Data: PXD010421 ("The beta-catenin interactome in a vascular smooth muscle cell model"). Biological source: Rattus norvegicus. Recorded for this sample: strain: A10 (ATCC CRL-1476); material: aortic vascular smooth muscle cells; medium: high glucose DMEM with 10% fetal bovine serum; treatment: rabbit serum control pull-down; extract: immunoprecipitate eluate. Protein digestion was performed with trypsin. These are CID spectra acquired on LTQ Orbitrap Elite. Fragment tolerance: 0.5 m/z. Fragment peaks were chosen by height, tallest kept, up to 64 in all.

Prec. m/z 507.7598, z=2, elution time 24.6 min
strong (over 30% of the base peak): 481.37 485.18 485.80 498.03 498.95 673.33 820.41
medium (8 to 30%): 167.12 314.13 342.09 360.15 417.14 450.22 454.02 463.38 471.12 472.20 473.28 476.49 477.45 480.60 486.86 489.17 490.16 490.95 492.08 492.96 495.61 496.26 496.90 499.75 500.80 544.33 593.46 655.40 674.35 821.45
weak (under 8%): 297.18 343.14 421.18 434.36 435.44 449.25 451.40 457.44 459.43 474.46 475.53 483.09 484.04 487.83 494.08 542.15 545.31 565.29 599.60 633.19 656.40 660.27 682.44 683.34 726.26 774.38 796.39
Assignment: H[Carbamidomethyl]FEALANR 0.60; else [Carbamidomethyl]-HFEALANR 0.25
Localization is not certain.
From protein: Protein transport protein SEC23 (Sec23a, F7F6X6)
What each peak is (first sequence): {"y6": 673.33, "parent-18^2": 498.95, "y7": 820.41, "b2": 342.09, "a2": 314.13, "y6+i": 674.35, "y5": 544.33, "y7+i": 821.45, "a1": 167.12, "b3": 471.12, "b5 or y6-18": 655.40, "y3": 360.15, "b4": 542.15, "b6": 726.26, "y5+i": 545.31}